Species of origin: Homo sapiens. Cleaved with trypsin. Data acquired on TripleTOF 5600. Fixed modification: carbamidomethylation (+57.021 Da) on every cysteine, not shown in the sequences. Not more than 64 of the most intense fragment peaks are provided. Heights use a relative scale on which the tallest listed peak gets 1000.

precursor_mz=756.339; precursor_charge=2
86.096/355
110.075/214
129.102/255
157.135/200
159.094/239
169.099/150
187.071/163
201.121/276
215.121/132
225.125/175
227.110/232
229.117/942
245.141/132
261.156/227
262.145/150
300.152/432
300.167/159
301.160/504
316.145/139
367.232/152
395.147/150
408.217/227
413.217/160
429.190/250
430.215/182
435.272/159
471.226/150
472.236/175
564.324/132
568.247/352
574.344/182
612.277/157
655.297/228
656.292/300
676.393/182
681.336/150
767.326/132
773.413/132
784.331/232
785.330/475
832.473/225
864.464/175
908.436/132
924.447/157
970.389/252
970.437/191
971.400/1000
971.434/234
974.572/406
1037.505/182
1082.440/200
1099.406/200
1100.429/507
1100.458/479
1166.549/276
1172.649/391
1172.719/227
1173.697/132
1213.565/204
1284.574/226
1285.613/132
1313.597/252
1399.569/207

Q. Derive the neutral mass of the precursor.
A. Taking the proton mass 1.00728 off the m/z and then multiplying by 2 gives 1510.663 Da.

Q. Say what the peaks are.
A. 261.156 [y2] | 408.217 [y3] | 568.247 [y4] | 655.297 [y5] | 784.331 [y6] | 970.389 [y7] | 229.117 [b2] | 300.152 [b3] | 129.102 [y1-H2O] | 1082.440 [y8-NH3] | 201.121 [a2] | 86.096 [immonium L/I] | 159.094 [immonium W]

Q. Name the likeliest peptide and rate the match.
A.
1. LDALEWESCFNK 99%

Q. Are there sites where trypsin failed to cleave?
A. Zero.

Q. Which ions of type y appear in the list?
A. y2, y3, y4, y5, y6 and y7.